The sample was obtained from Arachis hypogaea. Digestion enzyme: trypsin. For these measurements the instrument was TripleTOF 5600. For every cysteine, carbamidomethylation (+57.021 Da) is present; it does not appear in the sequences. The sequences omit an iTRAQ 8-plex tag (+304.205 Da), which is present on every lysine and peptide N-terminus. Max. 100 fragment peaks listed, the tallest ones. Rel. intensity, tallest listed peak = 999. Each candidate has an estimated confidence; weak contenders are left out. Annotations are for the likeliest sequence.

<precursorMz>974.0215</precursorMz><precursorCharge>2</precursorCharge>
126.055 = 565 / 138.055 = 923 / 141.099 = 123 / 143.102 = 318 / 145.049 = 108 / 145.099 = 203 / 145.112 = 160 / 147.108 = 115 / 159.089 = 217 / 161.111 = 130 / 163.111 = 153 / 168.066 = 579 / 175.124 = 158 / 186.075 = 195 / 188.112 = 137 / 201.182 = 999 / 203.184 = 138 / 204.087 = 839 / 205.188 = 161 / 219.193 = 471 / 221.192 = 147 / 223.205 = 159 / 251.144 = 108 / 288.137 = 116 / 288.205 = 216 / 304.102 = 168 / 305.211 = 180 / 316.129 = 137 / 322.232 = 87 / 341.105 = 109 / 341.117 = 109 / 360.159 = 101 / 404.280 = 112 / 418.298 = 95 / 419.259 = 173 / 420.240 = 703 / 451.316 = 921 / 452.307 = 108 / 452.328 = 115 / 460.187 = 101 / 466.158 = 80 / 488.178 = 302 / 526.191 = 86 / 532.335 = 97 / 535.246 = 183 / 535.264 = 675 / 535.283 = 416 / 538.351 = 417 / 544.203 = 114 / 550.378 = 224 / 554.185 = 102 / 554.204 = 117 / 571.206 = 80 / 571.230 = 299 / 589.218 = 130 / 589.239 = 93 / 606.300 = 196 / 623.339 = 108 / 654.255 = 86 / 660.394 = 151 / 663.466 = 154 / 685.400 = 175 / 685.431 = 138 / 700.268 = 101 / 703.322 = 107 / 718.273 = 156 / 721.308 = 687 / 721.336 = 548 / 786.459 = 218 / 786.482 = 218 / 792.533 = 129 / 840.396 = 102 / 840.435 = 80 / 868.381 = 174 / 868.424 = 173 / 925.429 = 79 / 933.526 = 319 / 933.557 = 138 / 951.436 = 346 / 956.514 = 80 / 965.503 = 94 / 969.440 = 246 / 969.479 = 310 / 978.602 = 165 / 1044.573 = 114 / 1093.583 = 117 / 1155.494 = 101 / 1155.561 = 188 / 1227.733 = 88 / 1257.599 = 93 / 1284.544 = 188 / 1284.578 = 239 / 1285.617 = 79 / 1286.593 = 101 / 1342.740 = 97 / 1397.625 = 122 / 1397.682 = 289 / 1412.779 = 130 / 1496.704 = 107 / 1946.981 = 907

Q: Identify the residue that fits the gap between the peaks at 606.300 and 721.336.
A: Gap: 115.036 | Match: aspartate (D) | Residue mass: 115.027

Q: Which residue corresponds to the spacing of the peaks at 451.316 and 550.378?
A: Gap: 99.062 | Match: valine (V) | Residue mass: 99.068

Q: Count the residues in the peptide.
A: Its length is 11 residues.

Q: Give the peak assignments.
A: y(1) +K 451.316, y(2) +V 550.378, y(3) +I 663.466, y(5) +WE 978.602, y(9) 1412.779, b(1) +D 420.240, b(2) +D 535.264, b(3) +A 606.300, b(4) +D 721.336, b(6) +FT 969.440, b(8) +WE 1284.578, b(10) +IV 1496.704, b(4)-H2O 703.322, b(6)-H2O 951.436, prec-NH3++ 965.503, imm W 159.089, intact tag 305.211

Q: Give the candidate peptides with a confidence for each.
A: DDADFTWEIVK
Certainty: very high, 99%

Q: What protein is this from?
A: S-adenosylmethionine synthase (Ahy_B06g080772, A0A444YIX8), residues 375 to 385.

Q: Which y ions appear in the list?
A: y1, y2, y3, y5 and y9.

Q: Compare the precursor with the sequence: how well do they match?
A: The theoretical m/z is 974.0196, which gives an error of +1.9 ppm.